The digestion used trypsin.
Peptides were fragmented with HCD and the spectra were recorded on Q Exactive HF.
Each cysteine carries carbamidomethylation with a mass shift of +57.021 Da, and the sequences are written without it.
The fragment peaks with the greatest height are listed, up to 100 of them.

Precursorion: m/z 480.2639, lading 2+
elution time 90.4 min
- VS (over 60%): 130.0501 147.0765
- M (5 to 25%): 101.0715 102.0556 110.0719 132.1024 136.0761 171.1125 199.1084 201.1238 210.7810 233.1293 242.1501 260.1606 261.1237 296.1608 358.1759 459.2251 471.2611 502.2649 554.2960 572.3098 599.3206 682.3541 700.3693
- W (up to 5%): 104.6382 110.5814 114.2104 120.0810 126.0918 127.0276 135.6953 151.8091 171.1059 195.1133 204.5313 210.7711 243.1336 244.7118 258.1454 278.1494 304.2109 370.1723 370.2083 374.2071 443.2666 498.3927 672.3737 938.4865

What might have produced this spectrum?
TPPYLQLQ
Estimated probability: 0.99
Alternatives: none

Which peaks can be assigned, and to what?
147.0765 (y1) | 130.0501 (y1-NH3) | 171.1125 (a2) | 572.3098 (b5) | 260.1606 (y2) | 136.0761 (imm Y) | 261.1237 (internal-PY) | 599.3206 (internal-PPYLQ) | 459.2251 (b4) | 700.3693 (b6) | 101.0715 (imm Q) | 358.1759 (internal-PPY) | 471.2611 (precursor-H2O 2+) | 682.3541 (b6-H2O) | 199.1084 (b2) | 554.2960 (b5-H2O) | 296.1608 (b3) | 242.1501 (y2-H2O) | 233.1293 (internal-PY-CO) | 502.2649 (internal-PYLQ) | 195.1133 (internal-PP) | 374.2071 (internal-PYL) | 243.1336 (y2-NH3) | 278.1494 (b3-H2O) | 672.3737 (a6) | 370.2083 (y3-H2O)

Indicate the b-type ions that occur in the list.
b2, b3, b4, b5 and b6.